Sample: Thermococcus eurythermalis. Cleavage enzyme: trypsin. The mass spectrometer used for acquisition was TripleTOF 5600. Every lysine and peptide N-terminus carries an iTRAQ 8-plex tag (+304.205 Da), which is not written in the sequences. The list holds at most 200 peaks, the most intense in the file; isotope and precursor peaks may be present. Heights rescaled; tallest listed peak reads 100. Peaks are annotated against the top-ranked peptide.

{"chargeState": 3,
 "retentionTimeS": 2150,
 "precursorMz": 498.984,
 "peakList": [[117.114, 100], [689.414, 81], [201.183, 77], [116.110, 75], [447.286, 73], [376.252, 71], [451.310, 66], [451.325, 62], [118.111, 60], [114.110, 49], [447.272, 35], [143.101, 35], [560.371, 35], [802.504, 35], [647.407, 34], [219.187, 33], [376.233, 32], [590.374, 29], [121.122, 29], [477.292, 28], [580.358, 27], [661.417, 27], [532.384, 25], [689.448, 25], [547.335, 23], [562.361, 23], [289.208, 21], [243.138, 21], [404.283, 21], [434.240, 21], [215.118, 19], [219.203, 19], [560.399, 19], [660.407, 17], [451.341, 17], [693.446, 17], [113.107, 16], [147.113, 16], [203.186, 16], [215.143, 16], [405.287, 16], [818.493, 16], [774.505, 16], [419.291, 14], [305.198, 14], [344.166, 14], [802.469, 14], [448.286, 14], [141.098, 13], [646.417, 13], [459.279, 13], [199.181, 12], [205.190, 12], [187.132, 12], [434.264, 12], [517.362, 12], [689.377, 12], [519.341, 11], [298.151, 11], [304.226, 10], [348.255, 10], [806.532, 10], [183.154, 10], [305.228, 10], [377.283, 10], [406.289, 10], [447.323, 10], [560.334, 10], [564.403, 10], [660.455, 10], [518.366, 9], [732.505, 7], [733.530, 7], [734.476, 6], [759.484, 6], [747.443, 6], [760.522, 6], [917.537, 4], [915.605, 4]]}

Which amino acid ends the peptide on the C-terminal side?
Lysine [K].

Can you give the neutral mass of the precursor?
(m/z − 1.00728) × 3 = 1493.930 Da.

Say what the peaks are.
113.107: tag reporter
114.110: tag reporter
116.110: tag reporter
117.114: tag reporter
118.111: tag reporter
121.122: tag reporter
348.255: a1+
376.252: b1+
419.291: a2+
447.286: b2+
448.286: b2+ M+1
451.325: y1+
459.279: y5-H2O++
532.384: a3+
560.371: b3+
562.361: y2-H2O+
580.358: y2+
661.417: a4+
689.414: b4+
693.446: y3+
774.505: a5+
802.504: b5+
806.532: y4+
915.605: b6+

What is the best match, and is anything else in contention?
AALEILEK
Match confidence: 99%
Not ruled out: -